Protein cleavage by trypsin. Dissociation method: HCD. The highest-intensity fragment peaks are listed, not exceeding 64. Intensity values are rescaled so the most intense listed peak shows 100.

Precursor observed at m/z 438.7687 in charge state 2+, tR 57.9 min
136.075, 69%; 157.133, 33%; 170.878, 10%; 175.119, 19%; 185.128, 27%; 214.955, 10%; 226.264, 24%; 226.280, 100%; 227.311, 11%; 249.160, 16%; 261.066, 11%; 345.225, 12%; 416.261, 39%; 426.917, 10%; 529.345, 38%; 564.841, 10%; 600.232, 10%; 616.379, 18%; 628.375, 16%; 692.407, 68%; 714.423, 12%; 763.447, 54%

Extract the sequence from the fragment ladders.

Precursor (2+) at m/z 438.7687: neutral mass 875.523 Da.

y series (read from the C-terminus; start 19.018, water plus a proton):
y1 175.119: +156.101 = R
y3 345.225: +170.106 = a gap that fits A + V, or G + L/I (order open)
y4 416.261: +71.036 = A
y5 529.345: +113.084 = L/I
y6 692.407: +163.062 = Y
y7 763.447: +71.040 = A
Mass difference, last y ion to MH+: 113.08 = L/I

Together the steps give LAYLA[gap 170.106]R, with each open stretch written as its mass. L stands for leucine or isoleucine, which have the same mass.

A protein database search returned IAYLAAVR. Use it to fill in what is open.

The gap of 170.106 is AV, calculated 170.106.
Total: 875.523 Da calculated, 875.523 Da from the precursor.

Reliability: confident
Fragment annotation: 136.075 imm Y, 157.133 a2+, 175.119 y1+, 185.128 b2+, 345.225 y3+, 416.261 y4+, 529.345 y5+, 692.407 y6+, 763.447 y7+